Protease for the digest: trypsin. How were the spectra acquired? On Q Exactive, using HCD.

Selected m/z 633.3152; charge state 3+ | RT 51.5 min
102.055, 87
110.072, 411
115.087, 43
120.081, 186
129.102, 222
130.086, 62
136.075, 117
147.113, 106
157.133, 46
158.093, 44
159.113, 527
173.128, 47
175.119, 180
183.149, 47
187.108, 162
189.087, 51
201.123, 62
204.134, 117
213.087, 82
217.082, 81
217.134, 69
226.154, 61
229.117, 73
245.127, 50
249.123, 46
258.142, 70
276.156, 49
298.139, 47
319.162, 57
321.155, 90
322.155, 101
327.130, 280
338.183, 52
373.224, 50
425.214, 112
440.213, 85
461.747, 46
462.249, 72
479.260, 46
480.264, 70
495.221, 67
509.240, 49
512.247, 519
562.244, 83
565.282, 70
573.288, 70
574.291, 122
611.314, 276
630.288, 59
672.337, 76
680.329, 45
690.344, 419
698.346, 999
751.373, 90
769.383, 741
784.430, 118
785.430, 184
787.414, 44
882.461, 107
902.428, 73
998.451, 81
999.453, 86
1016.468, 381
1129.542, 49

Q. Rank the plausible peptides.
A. KPFSTEPN(+0.98)NLASVSSYR
ID confidence: 0.90
Other possibilities: KPFSTEPNN(+0.98)LASVSSYR - 0.10
The peaks do not settle the modification site.

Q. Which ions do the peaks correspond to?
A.
| m/z | ion |
|---|---|
| 102.055 | immonium E |
| 120.081 | immonium F |
| 136.075 | immonium Y |
| 158.093 | y1-NH3 |
| 159.113 | SV-CO internal |
| 175.119 | y1 |
| 187.108 | SV internal |
| 189.087 | ST internal |
| 213.087 | PN(+0.98) internal |
| 217.134 | PF-CO internal |
| 226.154 | b2 |
| 245.127 | PF internal |
| 258.142 | ASV internal |
| 321.155 | y2-NH3 |
| 327.130 | PN(+0.98)N internal |
| 338.183 | y2 |
| 373.224 | b3 |
| 425.214 | y3 |
| 440.213 | PN(+0.98)NL internal |
| 495.221 | y4-NH3 |
| 509.240 | y14+++ |
| 512.247 | y4 |
| 565.282 | b10++ |
| 611.314 | y5 |
| 672.337 | b6-H2O |
| 680.329 | y6-H2O |
| 690.344 | b6 |
| 698.346 | y6 |
| 751.373 | y7-H2O |
| 769.383 | y7 |
| 882.461 | y8 |
| 902.428 | b8 |
| 998.451 | b9-H2O |
| 999.453 | b9-H2O M+1 |
| 1016.468 | b9 |
| 1129.542 | b10 |